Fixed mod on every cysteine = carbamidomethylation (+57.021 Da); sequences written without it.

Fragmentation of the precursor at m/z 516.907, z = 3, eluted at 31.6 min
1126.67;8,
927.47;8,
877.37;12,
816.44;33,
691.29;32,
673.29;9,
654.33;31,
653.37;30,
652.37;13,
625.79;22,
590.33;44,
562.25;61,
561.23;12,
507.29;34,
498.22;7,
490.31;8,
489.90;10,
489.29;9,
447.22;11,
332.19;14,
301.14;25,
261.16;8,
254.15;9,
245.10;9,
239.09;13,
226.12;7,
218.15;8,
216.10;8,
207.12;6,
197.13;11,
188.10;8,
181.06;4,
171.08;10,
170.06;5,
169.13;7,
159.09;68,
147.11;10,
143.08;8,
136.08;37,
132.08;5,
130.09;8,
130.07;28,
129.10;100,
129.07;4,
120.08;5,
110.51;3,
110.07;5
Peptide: EGIKPM[Oxidation]WEDDANK (confidence 99%)
Modified residues: oxidation on M6
Explained intensity: 51%
Bonds covered: 8 of 12
Species: Homo sapiens
Order not fixed by the main ion series: E1-K4, P5-M6
Assigned peaks:
y1-H2O	129.10
imm. W	159.09
y5	562.25
b5-H2O	507.29
y6	691.29
b6-H2O	654.33
y3	332.19
y7	877.37
y9²⁺	561.23
y4	447.22
y1	147.11
y6-H2O	673.29
b5-H2O²⁺	254.15
y1-NH3	130.09
y2	261.16

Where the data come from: Source organism: Homo sapiens. The protein sample was treated with trypsin for digestion. The fragmentation method was HCD.